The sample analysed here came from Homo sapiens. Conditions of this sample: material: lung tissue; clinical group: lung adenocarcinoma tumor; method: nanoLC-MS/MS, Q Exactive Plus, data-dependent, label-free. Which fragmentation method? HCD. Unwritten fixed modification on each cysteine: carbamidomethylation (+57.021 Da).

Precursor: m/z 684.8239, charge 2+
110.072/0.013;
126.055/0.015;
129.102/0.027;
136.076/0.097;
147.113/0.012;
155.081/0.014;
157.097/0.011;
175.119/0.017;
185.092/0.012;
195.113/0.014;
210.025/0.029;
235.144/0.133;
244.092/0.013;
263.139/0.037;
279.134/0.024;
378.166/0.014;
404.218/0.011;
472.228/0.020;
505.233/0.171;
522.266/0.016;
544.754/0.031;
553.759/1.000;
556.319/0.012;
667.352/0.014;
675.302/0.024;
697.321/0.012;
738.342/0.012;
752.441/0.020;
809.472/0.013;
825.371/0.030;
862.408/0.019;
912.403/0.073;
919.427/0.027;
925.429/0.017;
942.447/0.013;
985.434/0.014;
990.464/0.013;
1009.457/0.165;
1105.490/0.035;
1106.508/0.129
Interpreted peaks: 553.759 -> y10 2+ | 505.233 -> y9 2+ | 1009.457 -> y9 | 235.144 -> a2 | 1106.508 -> y10 | 136.076 -> Y immonium | 912.403 -> y8 | 263.139 -> b2 | 544.754 -> y10-H2O 2+ | 825.371 -> y7 | 279.134 -> y2 | 522.266 -> y4 | 195.113 -> int. PP | 185.092 -> int. PS | 738.342 -> y6 | 157.097 -> int. PS-CO
Possible sequences: {"YVPPSSTDRSPY": "near certain"}
Elemental formula: C61H89N15O21
Share of listed intensity explained: 82%
Organism: Homo sapiens
Measured neutral mass: 1367.633 Da
Order taken from the database: Y1-V2, T7-D8, R9-S10, P11-Y12